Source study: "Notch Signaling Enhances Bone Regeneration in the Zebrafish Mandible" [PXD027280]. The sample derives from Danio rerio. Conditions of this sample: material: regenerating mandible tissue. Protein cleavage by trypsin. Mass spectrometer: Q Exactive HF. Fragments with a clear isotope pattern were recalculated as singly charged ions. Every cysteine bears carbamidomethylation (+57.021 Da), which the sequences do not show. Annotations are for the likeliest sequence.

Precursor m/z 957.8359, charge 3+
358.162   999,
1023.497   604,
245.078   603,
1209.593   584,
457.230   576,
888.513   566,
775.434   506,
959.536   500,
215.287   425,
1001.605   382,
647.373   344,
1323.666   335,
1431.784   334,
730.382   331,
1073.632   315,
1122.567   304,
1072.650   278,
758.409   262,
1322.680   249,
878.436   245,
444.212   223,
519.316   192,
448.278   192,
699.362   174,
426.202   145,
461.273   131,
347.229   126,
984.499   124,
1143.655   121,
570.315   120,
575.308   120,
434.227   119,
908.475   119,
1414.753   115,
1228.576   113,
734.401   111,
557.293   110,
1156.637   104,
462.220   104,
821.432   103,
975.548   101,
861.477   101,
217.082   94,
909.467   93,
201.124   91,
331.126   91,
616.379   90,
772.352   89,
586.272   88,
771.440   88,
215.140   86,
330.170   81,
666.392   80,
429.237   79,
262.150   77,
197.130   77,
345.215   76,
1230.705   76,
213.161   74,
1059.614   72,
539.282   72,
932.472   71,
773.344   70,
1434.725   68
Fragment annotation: 201.124 int. TV | 213.161 int. LV | 217.082 a2 | 245.078 b2 | 330.170 a3 | 347.229 y3 | 358.162 b3 | 429.237 a4 | 448.278 y4 | 457.230 b4 | 519.316 y5 | 570.315 b5 | 647.373 y6 | 699.362 b6 | 758.409 y7-NH3 | 775.434 y7 | 888.513 y8 | 1001.605 y9 | 1072.650 y10 | 1228.576 b11 | 1230.705 y12 | 1414.753 y14-NH3 | 1431.784 y14
Assignment: DELVLEGN(deam)DIELVSNSAALIQQATTVK - 0.50 or DELVLEGNDIELVSNSAALIQQATTVK at M+1 - 0.45
Deamidation and a 13C precursor both add about 1 Da.
Protein's organism: Danio rerio | Observed mass: 2870.486 Da